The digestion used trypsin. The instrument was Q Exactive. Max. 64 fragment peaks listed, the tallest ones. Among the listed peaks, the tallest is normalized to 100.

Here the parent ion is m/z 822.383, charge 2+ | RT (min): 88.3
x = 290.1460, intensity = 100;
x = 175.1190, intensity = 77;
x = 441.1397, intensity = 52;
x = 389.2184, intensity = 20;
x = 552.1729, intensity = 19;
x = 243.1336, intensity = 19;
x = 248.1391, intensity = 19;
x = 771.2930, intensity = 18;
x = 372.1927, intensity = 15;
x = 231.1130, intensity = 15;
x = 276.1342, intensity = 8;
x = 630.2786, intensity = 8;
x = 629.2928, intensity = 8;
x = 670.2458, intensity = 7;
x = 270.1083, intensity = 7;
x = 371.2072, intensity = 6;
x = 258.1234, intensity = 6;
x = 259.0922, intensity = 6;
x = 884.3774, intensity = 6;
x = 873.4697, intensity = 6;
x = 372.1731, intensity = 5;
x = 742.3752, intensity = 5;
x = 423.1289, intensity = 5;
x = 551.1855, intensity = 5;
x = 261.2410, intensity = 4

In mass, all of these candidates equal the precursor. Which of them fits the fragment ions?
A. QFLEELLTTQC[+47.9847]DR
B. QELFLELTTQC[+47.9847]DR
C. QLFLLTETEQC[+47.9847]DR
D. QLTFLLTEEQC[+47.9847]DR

A = QFLEELLTTQC[+47.9847]DR.

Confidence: very likely
Matched peaks:
y2 290.1460
y1 175.1190
y3 441.1397
b3 389.2184
y4-17 552.1729
internal LE 243.1336
a2 248.1391
y6 771.2930
b3-17 372.1927
b2 276.1342
b5-17 630.2786
b5-18 629.2928
y5 670.2458
b3-18 371.2072
b2-18 258.1234
internal EE 259.0922
y7 884.3774
b7 873.4697
b6-18 742.3752
y3-18 423.1289
y4-18 551.1855